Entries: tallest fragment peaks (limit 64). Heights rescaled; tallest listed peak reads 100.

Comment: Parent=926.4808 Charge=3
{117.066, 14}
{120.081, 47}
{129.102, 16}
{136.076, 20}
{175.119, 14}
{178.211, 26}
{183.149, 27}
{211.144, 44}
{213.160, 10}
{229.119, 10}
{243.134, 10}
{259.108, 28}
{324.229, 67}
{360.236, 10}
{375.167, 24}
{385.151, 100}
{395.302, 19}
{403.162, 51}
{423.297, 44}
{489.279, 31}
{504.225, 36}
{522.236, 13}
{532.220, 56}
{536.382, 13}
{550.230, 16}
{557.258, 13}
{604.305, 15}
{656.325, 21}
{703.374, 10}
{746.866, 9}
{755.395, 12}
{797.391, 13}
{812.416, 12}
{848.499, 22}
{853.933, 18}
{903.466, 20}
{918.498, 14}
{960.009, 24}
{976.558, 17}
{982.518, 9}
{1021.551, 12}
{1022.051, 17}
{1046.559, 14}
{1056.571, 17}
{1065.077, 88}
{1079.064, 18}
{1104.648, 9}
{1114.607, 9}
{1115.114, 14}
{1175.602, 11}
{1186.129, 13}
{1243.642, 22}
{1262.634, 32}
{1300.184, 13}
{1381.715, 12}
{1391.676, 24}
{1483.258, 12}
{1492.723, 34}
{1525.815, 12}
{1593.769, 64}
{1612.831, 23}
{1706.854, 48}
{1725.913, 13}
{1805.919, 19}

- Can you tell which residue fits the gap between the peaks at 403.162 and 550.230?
  The spacing of 147.068 matches phenylalanine (F), whose residue mass is 147.068.

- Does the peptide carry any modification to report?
  Yes, it has cyclisation to pyroglutamate on the N-terminus.

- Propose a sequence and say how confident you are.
  [Glu->pyro-Glu]-EFGSFVPILVLTTESEQSKVDEGRK - 0.99

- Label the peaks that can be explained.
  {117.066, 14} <n/a>
{120.081, 47} <imm. F>
{129.102, 16} <y_1-H2O>
{136.076, 20} <n/a>
{175.119, 14} <n/a>
{178.211, 26} <n/a>
{183.149, 27} <PI-CO internal>
{211.144, 44} <PI internal>
{213.160, 10} <LV internal>
{229.119, 10} <n/a>
{243.134, 10} <n/a>
{259.108, 28} <b_2>
{324.229, 67} <PIL internal>
{360.236, 10} <y_3>
{375.167, 24} <a_4>
{385.151, 100} <b_4-H2O>
{395.302, 19} <n/a>
{403.162, 51} <b_4>
{423.297, 44} <VPIL internal>
{489.279, 31} <y_4>
{504.225, 36} <n/a>
{522.236, 13} <a_5>
{532.220, 56} <b_5-H2O>
{536.382, 13} <PILVL internal>
{550.230, 16} <b_5>
{557.258, 13} <n/a>
{604.305, 15} <y_5>
{656.325, 21} <n/a>
{703.374, 10} <y_6>
{746.866, 9} <y_13++>
{755.395, 12} <n/a>
{797.391, 13} <y_14++>
{812.416, 12} <n/a>
{848.499, 22} <n/a>
{853.933, 18} <y_15++>
{903.466, 20} <y_16++>
{918.498, 14} <y_8>
{960.009, 24} <y_17++>
{976.558, 17} <n/a>
{982.518, 9} <n/a>
{1021.551, 12} <n/a>
{1022.051, 17} <n/a>
{1046.559, 14} <y_9>
{1056.571, 17} <y_19-NH3++>
{1065.077, 88} <y_19++>
{1079.064, 18} <b_20-NH3++>
{1104.648, 9} <n/a>
{1114.607, 9} <y_20++>
{1115.114, 14} <y_20++ isotope>
{1175.602, 11} <y_10>
{1186.129, 13} <n/a>
{1243.642, 22} <n/a>
{1262.634, 32} <y_11>
{1300.184, 13} <n/a>
{1381.715, 12} <n/a>
{1391.676, 24} <y_12>
{1483.258, 12} <n/a>
{1492.723, 34} <y_13>
{1525.815, 12} <n/a>
{1593.769, 64} <y_14>
{1612.831, 23} <n/a>
{1706.854, 48} <y_15>
{1725.913, 13} <n/a>
{1805.919, 19} <y_16>